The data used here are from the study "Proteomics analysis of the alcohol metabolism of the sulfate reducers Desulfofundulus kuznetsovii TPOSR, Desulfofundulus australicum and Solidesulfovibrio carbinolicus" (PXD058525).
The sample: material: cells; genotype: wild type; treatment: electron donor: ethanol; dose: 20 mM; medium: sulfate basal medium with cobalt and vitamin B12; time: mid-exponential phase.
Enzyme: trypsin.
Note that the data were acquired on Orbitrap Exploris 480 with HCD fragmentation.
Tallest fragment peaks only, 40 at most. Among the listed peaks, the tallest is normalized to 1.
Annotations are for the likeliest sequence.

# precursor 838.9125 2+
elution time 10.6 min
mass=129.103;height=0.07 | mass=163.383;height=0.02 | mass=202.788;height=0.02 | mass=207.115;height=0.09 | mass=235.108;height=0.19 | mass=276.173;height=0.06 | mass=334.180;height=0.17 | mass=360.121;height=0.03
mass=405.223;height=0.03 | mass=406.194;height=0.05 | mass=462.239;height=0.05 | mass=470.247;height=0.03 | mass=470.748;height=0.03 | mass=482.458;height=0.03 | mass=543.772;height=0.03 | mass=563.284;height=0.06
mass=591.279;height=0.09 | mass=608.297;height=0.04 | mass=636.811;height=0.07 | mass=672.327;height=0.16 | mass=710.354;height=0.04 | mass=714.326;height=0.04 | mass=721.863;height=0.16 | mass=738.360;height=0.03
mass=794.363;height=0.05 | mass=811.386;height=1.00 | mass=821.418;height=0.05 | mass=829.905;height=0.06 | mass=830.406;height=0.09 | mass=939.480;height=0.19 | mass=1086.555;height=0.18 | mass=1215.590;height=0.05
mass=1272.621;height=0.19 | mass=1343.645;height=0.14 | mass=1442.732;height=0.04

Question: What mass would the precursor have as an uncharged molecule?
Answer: Subtract 1.00728 from the m/z and multiply the result by 2: 1675.810 Da.

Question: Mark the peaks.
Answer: 207.115 (a(2)+), 235.108 (b(2)+), 276.173 (int FK), 334.180 (b(3)+), 406.194 (y(9)++), 462.239 (b(5)+), 470.247 (y(10)++), 470.748 (y(10)++ M+1), 543.772 (y(11)++), 563.284 (a(6)+), 591.279 (b(6)+), 608.297 (y(12)++), 636.811 (y(13)++), 672.327 (y(14)++), 710.354 (a(7)+), 714.326 (y(8)+), 721.863 (y(15)++), 738.360 (b(7)+), 794.363 (y(9)-NH3+), 811.386 (y(9)+), 829.905 (prec-H2O++), 830.406 (prec-NH3++), 939.480 (y(10)+), 1086.555 (y(11)+), 1215.590 (y(12)+), 1272.621 (y(13)+), 1343.645 (y(14)+), 1442.732 (y(15)+)

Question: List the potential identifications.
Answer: AYVAGEFKPGGGSHSGR (0.99)